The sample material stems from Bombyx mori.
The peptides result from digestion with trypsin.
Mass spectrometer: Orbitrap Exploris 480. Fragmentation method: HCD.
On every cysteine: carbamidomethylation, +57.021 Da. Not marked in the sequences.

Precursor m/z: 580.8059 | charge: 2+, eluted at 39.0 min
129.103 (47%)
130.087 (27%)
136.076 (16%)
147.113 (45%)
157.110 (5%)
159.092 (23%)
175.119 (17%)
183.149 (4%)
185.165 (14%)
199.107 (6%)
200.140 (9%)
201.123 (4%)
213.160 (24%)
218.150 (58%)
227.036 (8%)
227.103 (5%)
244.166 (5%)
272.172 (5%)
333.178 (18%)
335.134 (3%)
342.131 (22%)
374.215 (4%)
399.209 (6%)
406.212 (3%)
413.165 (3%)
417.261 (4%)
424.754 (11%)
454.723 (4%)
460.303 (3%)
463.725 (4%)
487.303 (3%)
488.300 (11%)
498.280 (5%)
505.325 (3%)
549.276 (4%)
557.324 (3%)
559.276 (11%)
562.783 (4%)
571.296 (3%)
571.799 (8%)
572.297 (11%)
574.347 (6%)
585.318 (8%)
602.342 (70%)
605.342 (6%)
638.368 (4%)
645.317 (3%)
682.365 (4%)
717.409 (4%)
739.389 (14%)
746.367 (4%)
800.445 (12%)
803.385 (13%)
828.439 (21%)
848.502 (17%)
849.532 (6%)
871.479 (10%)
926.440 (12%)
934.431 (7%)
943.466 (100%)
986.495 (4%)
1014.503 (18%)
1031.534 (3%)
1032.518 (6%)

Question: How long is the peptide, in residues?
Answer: 10 residues.

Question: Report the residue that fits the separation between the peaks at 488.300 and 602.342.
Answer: Gap of 114.042 observed, consistent with residue mass 114.043 for asparagine (N).

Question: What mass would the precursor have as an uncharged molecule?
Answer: Mass (neutral) 1159.597 Da, computed as (m/z − 1.00728) × 2.

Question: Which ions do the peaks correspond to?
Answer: y(1) +K (147.113), y(2) +A (218.150), y(3) +D (333.178), y(5) +PE (559.276), b(3) +RIF (417.261), b(4) +A (488.300), b(5) +N (602.342), b(7) +PE (828.439), b(8) +D (943.466), b(9) +A (1014.503), y(1)-18 (129.103), y(1)-17 (130.087), y(2)-18 (200.140), y(2)-17 (201.123), y(9)-18 (986.495), b(5)-17 (585.318), b(6)-17 (682.365), b(7)-17^2 (406.212), b(8)-17 (926.440), b(8)-17^2 (463.725), a(4) (460.303), a(5) (574.347), a(7) (800.445), precursor-18^2 (571.799), precursor-17^2 (572.297), PE-28 internal (199.107), PE internal (227.103), PED internal (342.131), PEDA internal (413.165)

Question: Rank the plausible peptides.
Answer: RIFANPEDAK
Confidence in the match: 0.99

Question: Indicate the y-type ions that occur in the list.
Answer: y1, y2, y3 and y5.

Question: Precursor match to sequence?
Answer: Referenced to the computed m/z of 580.8066, the error is -1.1 ppm.

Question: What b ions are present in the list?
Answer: b3, b4, b5, b7, b8 and b9.

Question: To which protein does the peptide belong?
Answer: Microsomal glutathione S-transferase 1 (A0A8R2QXT0), residues 40 to 49.